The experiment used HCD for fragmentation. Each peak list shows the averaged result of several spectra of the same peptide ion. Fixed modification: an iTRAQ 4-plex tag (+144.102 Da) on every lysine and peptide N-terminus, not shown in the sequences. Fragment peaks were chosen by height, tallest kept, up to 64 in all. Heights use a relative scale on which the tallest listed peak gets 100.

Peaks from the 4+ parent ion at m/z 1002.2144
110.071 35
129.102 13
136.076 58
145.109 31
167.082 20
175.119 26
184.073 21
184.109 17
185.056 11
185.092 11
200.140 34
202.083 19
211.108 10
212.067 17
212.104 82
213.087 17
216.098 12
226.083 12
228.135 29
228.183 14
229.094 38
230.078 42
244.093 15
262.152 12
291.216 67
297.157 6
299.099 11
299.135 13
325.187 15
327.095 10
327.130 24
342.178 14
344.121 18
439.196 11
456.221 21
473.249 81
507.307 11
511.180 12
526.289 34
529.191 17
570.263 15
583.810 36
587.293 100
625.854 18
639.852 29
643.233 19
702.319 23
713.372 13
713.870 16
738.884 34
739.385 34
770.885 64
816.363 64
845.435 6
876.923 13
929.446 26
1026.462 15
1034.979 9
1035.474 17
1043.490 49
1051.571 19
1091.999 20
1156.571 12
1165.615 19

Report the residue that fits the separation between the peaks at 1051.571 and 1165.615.
Taking the difference yields 114.044, in agreement with asparagine (N), residue mass 114.043.

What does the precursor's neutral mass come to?
Neutral mass: 4004.828 Da; formula: (m/z − 1.00728) × 4.

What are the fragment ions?
* 175.119 = y1 +R
* 262.152 = y2 +S
* 473.249 = y4 +PN
* 587.293 = y5 +N
* 702.319 = y6 +D
* 816.363 = y7 +N
* 929.446 = y8 +I
* 1043.490 = y9 +N
* 1156.571 = y10 +L
* 1051.571 = b6
* 526.289 = b6^2
* 1165.615 = b7 +N
* 639.852 = b8^2 +I
* 713.372 = b9^2 +M(ox)
* 770.885 = b10^2 +D
* 876.923 = b12^2 +PD
* 1034.979 = b15^2 +NSD
* 1091.999 = b16^2 +N
* 456.221 = y4-17
* 570.263 = y5-17
* 1026.462 = y9-17
* 507.307 = a3
* 184.073 = NS-18 internal
* 184.109 = NP-28 internal
* 185.092 = DP-28 internal
* 200.140 = NL-28 internal
* 202.083 = NS internal
* 212.104 = NP internal
* 213.087 = DP internal
* 228.135 = NL internal
* 230.078 = DN internal
* 299.135 = PNS internal
* 325.187 = PNI internal
* 327.130 = PDN internal
* 342.178 = NIN internal
* 344.121 = NDN internal
* 529.191 = PDNSD internal
* 643.233 = PDNSDN internal
* 136.076 = Y immonium
* 145.109 = tag ion
* 713.870 = b9^2 iso1
* 1035.474 = b15^2 iso1

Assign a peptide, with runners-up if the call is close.
1) YNLKEDNIM(ox)DPDNSDNPNINDNLNINDNPNSR: 99%